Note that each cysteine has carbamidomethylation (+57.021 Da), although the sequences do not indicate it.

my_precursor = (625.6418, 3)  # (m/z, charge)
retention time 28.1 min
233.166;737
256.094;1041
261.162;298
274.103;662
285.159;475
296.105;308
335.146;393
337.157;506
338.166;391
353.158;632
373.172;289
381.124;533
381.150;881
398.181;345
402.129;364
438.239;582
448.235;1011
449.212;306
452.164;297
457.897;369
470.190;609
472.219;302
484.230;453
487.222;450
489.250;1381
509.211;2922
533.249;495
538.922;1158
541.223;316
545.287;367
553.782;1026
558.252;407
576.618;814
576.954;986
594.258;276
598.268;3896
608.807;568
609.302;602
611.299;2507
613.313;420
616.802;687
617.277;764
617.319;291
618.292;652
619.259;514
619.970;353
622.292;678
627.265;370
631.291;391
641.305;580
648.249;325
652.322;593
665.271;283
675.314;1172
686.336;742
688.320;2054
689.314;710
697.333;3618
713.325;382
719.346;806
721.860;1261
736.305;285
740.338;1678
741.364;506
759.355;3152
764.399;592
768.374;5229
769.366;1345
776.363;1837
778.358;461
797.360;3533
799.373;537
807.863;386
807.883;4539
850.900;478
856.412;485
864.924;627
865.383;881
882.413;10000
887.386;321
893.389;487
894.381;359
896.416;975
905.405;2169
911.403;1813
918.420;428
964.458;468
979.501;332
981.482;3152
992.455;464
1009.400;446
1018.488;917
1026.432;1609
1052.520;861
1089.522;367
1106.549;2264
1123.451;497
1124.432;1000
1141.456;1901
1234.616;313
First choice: FIGDAHQPLHAGFHGDR
Confidence: almost certain
Elemental formula: C84H119N27O23
Calculated monoisotopic mass: 1873.8972 Da
Precursor mass error: +3.4 ppm
Share of listed intensity explained: 25%
Bonds covered: 12 of 16
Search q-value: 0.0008
Neutral mass: 1873.904 Da
Specificity: one end was not made by the enzyme
Explained peaks: 233.166 (a2), 261.162 (b2), 484.230 (y4), 538.922 (y15+++), 553.782 (y10++), 576.618 (y16+++), 576.954 (y16+++ M+1), 608.807 (y11-H2O++), 609.302 (y11-NH3++), 613.313 (a6), 619.970 (prec-NH3+++), 631.291 (y5), 641.305 (b6), 686.336 (y12++), 688.320 (y6), 721.860 (y13++), 759.355 (y7), 769.366 (b7), 799.373 (y15-NH3++), 807.883 (y15++), 850.900 (b16++), 896.416 (y8), 979.501 (b9), 1089.522 (y10-NH3), 1106.549 (y10), 1234.616 (y11)

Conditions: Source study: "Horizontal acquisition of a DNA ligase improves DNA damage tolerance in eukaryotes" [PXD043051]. organism=Adineta vaga. The sample: material: whole animal soluble protein extract. Proteolytic enzyme: trypsin. Instrument | timsTOF Pro.